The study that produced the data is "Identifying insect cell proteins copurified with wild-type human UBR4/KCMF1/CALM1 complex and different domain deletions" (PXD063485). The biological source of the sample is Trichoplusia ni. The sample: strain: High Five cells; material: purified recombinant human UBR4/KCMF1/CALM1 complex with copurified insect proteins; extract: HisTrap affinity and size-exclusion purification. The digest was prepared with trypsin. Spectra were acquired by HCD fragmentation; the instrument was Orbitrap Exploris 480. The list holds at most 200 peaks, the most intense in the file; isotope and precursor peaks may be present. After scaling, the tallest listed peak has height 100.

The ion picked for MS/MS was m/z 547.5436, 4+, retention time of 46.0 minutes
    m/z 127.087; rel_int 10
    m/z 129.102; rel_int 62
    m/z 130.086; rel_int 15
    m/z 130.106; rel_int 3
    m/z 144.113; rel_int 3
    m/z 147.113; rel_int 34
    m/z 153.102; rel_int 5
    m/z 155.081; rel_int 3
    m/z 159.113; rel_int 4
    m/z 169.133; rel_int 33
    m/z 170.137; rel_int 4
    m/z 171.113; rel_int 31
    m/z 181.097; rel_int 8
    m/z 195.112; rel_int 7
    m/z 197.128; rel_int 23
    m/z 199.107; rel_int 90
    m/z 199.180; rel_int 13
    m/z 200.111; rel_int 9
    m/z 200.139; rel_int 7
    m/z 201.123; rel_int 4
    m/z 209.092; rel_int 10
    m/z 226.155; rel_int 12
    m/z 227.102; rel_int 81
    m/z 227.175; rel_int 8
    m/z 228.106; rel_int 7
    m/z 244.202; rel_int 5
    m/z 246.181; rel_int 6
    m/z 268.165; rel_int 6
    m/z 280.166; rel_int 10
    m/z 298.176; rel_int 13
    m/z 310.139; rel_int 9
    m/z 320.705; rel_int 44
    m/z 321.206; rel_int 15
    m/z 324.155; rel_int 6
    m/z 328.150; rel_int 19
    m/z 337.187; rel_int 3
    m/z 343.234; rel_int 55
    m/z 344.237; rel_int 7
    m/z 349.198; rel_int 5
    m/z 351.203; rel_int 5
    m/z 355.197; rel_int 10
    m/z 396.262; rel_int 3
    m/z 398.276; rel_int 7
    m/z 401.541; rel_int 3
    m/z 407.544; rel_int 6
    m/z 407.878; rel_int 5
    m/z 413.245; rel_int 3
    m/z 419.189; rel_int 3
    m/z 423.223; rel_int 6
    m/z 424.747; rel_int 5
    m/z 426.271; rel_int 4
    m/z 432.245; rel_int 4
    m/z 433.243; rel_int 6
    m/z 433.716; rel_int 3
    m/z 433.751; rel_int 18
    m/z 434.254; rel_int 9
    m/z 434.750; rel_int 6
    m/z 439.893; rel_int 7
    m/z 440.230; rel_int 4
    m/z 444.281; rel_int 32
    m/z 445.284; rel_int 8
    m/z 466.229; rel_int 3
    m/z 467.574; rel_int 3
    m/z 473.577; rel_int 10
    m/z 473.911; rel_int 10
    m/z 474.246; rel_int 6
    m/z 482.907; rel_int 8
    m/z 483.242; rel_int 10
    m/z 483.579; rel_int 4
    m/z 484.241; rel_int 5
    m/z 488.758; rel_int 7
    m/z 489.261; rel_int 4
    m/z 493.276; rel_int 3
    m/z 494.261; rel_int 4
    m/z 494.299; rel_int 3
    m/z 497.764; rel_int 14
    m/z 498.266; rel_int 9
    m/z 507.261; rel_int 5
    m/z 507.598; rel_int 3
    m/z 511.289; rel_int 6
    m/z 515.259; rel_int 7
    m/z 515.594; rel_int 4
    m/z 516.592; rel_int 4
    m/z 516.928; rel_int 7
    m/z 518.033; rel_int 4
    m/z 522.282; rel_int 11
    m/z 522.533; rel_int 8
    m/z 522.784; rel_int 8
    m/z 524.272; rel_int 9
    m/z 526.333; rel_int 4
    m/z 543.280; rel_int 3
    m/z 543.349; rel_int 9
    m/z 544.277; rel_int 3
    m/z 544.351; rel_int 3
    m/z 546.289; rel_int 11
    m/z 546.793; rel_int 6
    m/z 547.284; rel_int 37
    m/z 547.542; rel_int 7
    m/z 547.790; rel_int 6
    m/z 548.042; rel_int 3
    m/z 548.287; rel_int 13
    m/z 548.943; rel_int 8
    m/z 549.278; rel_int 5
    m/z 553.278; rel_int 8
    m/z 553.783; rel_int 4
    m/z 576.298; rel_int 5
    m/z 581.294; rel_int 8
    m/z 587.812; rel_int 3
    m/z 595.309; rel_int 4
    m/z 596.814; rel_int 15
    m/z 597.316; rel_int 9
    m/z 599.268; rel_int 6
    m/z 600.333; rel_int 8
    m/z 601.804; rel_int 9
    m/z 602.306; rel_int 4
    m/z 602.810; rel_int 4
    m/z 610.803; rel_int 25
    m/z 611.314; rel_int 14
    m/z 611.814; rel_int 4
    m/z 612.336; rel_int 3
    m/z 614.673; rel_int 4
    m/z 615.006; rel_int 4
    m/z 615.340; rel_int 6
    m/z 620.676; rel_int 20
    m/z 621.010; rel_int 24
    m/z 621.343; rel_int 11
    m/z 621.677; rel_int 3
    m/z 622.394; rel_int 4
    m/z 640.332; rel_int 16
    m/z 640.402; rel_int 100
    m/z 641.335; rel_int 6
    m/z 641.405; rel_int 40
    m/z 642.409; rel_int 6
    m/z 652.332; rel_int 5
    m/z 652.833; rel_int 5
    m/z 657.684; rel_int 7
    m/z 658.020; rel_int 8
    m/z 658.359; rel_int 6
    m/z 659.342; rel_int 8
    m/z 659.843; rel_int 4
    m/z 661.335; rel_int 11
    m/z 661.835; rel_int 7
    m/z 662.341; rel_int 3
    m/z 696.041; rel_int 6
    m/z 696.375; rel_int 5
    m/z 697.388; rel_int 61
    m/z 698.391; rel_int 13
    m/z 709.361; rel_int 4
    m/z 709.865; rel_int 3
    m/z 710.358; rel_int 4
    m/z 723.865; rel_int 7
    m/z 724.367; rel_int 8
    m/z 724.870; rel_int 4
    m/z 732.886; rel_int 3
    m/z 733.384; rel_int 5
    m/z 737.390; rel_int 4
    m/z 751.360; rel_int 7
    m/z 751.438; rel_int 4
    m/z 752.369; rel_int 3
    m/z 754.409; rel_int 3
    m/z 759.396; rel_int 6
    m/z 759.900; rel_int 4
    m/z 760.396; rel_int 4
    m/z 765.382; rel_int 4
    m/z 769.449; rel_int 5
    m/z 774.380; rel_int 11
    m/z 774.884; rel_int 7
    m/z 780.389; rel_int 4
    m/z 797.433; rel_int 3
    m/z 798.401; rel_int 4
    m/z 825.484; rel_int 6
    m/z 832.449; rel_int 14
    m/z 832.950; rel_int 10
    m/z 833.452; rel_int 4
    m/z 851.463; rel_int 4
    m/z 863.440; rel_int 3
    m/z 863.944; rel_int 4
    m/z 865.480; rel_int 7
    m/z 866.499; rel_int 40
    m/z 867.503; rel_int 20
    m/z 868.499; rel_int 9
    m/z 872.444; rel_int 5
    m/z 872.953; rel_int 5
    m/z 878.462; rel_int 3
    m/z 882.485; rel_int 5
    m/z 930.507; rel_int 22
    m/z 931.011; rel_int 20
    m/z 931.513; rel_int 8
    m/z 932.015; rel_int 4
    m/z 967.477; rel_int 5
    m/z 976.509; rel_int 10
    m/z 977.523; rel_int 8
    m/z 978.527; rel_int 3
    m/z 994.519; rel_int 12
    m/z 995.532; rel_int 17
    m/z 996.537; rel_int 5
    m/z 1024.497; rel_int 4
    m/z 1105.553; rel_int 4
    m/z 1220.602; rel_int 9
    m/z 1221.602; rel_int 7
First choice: TPEPVAKDEPKEPEPVTPVK (0.99)
Calculated mass: 2186.1471 Da | Matched intensity: 67% | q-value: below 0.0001 | Protein's organism: Trichoplusia ni | Stretches of unproven order: P4-V5, D8-E9, P10-K11
Ion assignments: y1 147.113, y2 246.181, y3 343.234, y4 444.281, y5 543.349, y6 640.402, y6^2 320.705, y7 769.449, y8 866.499, y8^2 433.751, y9 995.532, y13^2 732.886, y15^2 832.449, y17^2 930.507, y17^3 620.676, y19^3 696.041, y19^4 522.282, b2 199.107, b3 328.150, b5 524.272, b6 595.309, b9 967.477, b11^2 596.814, b12^2 661.335, b13^3 473.577, b14^2 774.380, b16^2 872.444, y1-H2O 129.102, y1-NH3 130.086, y4-H2O 426.271, y6-H2O 622.394, y7-H2O 751.438, y8-H2O^2 424.747, y13-NH3^2 724.367, b2-H2O 181.097, b3-H2O 310.139, b11-H2O^2 587.812, b12-H2O^2 652.332, b14-H2O^2 765.382, b16-H2O^2 863.440, a2 171.113, p^4 547.542, PV-CO internal 169.133, PV internal 197.128, AK internal 200.139, VT internal 201.123, PE-H2O internal 209.092, PK internal 226.155, PE internal 227.102, PVA internal 268.165, PVT-H2O internal 280.166, PVT internal 298.176, PEP internal 324.155, EPK-H2O internal 337.187, EPK internal 355.197, PVAK internal 396.262, PEPV internal 423.223, EPKE internal 484.241, PEPVA internal 494.261, PVTPV internal 494.299, PVAKD internal 511.289, PKEPE internal 581.294, PVAKDE internal 640.332, y1-H2O 13C 130.106, PV-CO internal 13C 170.137, b2 13C 200.111, PE internal 13C 228.106, y6^2 13C 321.206, y3 13C 344.237, y8^2 13C 434.254, y4 13C 445.284, b13^3 13C 473.911, b13^3 13C2 474.246, y19^4 13C 522.533, y19^4 13C2 522.784, y5 13C 544.351, p^4 13C 547.790, p^4 13C2 548.042, b11^2 13C 597.316, y17^3 13C 621.010, y17^3 13C2 621.343, y17^3 13C3 621.677, PVAKDE internal 13C 641.335, y6 13C 641.405, y6 13C2 642.409, b12-H2O^2 13C 652.833, b12^2 13C 661.835, b12^2 13C2 662.341, y19^3 13C 696.375, y13-NH3^2 13C 724.870, y13^2 13C 733.384, b14^2 13C 774.884, y15^2 13C 832.950, y15^2 13C2 833.452, b16-H2O^2 13C 863.944, y8 13C 867.503, y8 13C2 868.499, b16^2 13C 872.953, y17^2 13C 931.011, y17^2 13C2 931.513, y17^2 13C3 932.015, y9 13C 996.537